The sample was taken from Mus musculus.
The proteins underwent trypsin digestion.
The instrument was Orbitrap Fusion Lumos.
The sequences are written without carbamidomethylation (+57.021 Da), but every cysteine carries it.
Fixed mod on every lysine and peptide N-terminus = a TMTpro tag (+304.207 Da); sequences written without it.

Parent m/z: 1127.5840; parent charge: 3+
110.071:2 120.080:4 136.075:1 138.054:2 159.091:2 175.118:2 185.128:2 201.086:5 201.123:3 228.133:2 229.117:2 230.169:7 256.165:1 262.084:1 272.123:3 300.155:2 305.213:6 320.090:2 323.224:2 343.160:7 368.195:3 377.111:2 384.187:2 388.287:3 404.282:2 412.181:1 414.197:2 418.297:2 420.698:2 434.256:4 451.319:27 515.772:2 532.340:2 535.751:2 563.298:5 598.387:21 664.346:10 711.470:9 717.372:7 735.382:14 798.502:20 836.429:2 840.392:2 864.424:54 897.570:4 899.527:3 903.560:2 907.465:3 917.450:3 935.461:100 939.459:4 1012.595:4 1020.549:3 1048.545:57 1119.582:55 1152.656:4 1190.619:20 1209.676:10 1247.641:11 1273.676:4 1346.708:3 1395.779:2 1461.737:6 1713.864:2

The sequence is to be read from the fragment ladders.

The neutral mass calculated from the precursor m/z 1127.5840 and charge 3+ is 3379.730 Da.

Start at 19.018 (water plus a proton) and follow the y series from the C-terminus:
y1 451.319: +432.301 = K(+304.21)
y2 598.387: +147.068 = F
y3 711.470: +113.083 = L/I
y4 798.502: +87.032 = S
y5 897.570: +99.068 = V
y6 1012.595: +115.025 = D
y? 1273.676: +261.081 = a gap consistent with C(+57.02) + T, or M(+15.99) + N
Going from the last y ion to the whole peptide (MH+): 2107.06 = an open gap

For the b series, read from the N-terminus and start from a proton (1.007):
b1 434.256: +433.249 = E with the terminal +304.21
b2 563.298: +129.042 = E
b3 664.346: +101.048 = T
b4 735.382: +71.036 = A
b5 864.424: +129.042 = E
b6 935.461: +71.037 = A
b7 1048.545: +113.084 = L/I
b8 1119.582: +71.037 = A
b9 1190.619: +71.037 = A
b10 1247.641: +57.022 = G
b11 1346.708: +99.067 = V
b12 1461.737: +115.029 = D

Given the precursor mass, the b ion at 1461.737 and the y ion at 1273.676 break bonds that are 646.33 apart: an open gap

Putting the steps together: EETAEALAAGVD[gap 646.33][gap 261.081]DVSLFK. This is not a full sequence. Any L could be I.

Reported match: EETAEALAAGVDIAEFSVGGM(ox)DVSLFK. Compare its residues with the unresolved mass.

Gap 646.33 -> IAEFSV (646.333)
Gap 261.081 -> GGM(ox) (261.078)
Whole peptide: calculated 3379.735 Da, measured 3379.730.

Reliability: very high, 99%
Peak annotations: 451.32 y(1) | 598.39 y(2) | 711.47 y(3) | 798.50 y(4) | 897.57 y(5) | 1012.60 y(6) | 1273.68 y(9) | 434.26 b(1) | 563.30 b(2) | 664.35 b(3) | 735.38 b(4) | 864.42 b(5) | 935.46 b(6) | 1048.55 b(7) | 1119.58 b(8) | 1190.62 b(9) | 1247.64 b(10) | 1346.71 b(11) | 1461.74 b(12) | 1152.66 y(8)-CH4SO | 1209.68 y(9)-CH4SO | 1395.78 y(11)-CH4SO | 717.37 b(4)-H2O | 917.45 b(6)-H2O | 836.43 a(5) | 907.47 a(6) | 1020.55 a(7) | 185.13 internal AL | 201.09 internal AE | 201.12 internal SL | 228.13 internal AGV | 229.12 internal DI | 256.17 internal ALA | 262.08 internal GGM(ox) | 272.12 internal AEA | 300.16 internal DIA | 320.09 internal GM(ox)D | 343.16 internal AGVD | 377.11 internal GGM(ox)D | 120.08 Imm-F | 305.21 whole tag